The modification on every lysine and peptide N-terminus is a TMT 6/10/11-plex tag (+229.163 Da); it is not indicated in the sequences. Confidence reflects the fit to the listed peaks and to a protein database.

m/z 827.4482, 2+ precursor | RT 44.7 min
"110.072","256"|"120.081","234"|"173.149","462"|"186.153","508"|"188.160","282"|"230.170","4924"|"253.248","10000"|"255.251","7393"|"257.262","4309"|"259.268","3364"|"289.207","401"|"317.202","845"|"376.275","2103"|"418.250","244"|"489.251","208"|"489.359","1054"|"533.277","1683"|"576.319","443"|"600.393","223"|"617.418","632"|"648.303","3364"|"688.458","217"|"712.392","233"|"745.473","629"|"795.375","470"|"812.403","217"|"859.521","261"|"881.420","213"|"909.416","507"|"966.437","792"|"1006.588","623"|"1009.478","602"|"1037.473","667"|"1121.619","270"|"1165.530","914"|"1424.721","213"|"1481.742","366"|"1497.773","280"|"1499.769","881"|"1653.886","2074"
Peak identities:
- 376.275: y1
- 489.359: y2
- 617.418: y3
- 688.458: y4
- 745.473: y5
- 859.521: y6
- 1006.588: y7
- 1121.619: y8
- 317.202: b1
- 418.250: b2
- 533.277: b3
- 648.303: b4
- 795.375: b5
- 909.416: b6
- 966.437: b7
- 1037.473: b8
- 1165.530: b9
- 600.393: y3-NH3
- 289.207: a1
- 881.420: a6
- 1009.478: a8
- 1653.886: precursor
- 120.081: imm(F)
- 230.170: intact tag
Peptide call: STDDFNGAQLK [secure, 99%]
PTMs: only the fixed ones | Chemical formula: C66[13C]8H118N16[15N]2O24 | Theoretical neutral mass: 1652.8775 Da | Intensity explained: 45% | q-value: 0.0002 | Protein match: TATA-binding protein (KIW84_015806, A0A9D5H0W8) | Taxon: Pisum sativum | Observed mass: 1652.882 Da | Order taken from the database: none

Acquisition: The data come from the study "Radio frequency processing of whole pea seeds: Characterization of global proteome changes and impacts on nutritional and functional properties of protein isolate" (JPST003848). The biological source of the sample is Lathyrus oleraceus subsp. oleraceus. Experimental condition: material: seed protein isolate. Digestion of the proteins employed trypsin. Instrument for these spectra: Q Exactive.